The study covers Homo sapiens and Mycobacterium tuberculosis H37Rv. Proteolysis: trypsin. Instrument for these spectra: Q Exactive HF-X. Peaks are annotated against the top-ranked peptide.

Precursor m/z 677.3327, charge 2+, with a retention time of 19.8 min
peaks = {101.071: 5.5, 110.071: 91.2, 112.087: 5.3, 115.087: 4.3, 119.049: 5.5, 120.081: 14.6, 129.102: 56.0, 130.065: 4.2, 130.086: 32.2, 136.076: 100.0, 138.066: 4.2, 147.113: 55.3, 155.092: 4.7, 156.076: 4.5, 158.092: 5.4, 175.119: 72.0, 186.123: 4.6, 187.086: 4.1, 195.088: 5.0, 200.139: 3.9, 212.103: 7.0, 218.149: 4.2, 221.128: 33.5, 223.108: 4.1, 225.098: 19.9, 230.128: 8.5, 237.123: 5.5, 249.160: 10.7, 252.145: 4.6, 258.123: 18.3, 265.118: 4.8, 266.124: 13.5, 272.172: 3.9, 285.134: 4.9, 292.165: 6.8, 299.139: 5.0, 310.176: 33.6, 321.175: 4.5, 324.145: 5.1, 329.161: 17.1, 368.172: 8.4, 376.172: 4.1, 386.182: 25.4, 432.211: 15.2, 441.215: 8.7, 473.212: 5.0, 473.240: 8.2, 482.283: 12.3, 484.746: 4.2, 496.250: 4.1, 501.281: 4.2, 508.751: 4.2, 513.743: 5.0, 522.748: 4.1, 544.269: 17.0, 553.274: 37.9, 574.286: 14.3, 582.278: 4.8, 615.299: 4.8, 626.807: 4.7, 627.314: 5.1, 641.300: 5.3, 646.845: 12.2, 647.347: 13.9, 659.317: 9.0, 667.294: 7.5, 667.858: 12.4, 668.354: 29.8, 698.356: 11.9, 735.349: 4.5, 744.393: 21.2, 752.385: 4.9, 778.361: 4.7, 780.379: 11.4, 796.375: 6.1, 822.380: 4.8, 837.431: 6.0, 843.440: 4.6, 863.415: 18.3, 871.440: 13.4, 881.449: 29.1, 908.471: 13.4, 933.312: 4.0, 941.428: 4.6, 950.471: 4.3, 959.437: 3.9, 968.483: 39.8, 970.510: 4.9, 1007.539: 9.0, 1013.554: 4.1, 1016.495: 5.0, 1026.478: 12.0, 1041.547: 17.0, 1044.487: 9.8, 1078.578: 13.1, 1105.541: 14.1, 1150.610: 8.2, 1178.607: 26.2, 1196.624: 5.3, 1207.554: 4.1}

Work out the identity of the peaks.
ion	m/z
imm Y	136.08
imm H	110.07
y1-H2O	129.10
y1	147.11
y8	968.48
y9++	553.27
y2	310.18
a2	221.13
y1-NH3	130.09
y7	881.45
b3	386.18
y6	744.39
int HS	225.10
b8-H2O	863.42
y9-H2O++	544.27
b8-H2O++	432.21
imm F	120.08
y4	574.29
y9	1105.54
b9-H2O	1026.48
b7	780.38
b9	1044.49
b8++	441.22
b3-H2O	368.17
y3	473.24
b6	667.29
y2-H2O	292.17
int TY-CO	237.12
y10++ 13C	627.31
a9	1016.50
b9-H2O++	513.74
int HG	195.09
b4	473.21
a7	752.39
int FH	285.13
int TY	265.12
y10++	626.81
y8-H2O	950.47
y8++	484.75
b9++	522.75
b10	1207.55

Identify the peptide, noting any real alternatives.
TFHSHGITYYK
Est. probability: 0.99
Could also be: nothing close

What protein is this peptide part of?
Ceruloplasmin (CP, P00450, Homo sapiens), residues 118 to 128.